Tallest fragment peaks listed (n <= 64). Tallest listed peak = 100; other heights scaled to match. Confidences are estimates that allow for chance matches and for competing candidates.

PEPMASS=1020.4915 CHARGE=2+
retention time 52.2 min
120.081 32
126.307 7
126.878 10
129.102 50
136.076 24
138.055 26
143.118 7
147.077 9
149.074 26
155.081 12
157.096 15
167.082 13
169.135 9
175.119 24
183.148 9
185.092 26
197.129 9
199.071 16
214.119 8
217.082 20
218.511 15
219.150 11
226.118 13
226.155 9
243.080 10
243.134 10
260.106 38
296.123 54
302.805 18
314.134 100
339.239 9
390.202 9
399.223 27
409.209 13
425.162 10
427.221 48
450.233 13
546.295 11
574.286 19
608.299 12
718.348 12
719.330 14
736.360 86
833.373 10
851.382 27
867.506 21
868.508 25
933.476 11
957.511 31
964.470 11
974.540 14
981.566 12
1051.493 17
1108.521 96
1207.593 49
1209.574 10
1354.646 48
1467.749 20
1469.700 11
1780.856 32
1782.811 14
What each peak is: 175.119 y1 +R; 450.233 y4 +TSS; 608.299 y6 +GT; 736.360 y7 +Q; 851.382 y8 +D; 964.470 y9 +I; 1051.493 y10 +S; 1108.521 y11 +G; 1207.593 y12 +V; 1354.646 y13 +F; 1467.749 y14 +I; 1780.856 y17 +PSE; 260.106 b2 +MQ; 833.373 b7; 718.348 y7-H2O; 719.330 y7-NH3; 243.080 b2-NH3; 129.102 int. VG-CO; 157.096 int. VG; 167.082 int. PS-H2O; 185.092 int. PS; 199.071 int. SE-H2O; 217.082 int. SE; 226.118 int. QP; 243.134 int. EI; 296.123 int. PSE-H2O; 314.134 int. PSE; 390.202 int. EIF; 427.221 int. PSEI; 574.286 int. PSEIF; 120.081 immonium F
Best hit: MQPSEIFVGSIDQGTTSSR, 99%
Modifications: none | Bonds covered: 12 of 18 | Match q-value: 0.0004 | Stretches of unproven order: M1-Q2, P3-E5, G14-T15, T16-S18

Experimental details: Digested with trypsin. Spectra were acquired on Q Exactive HF.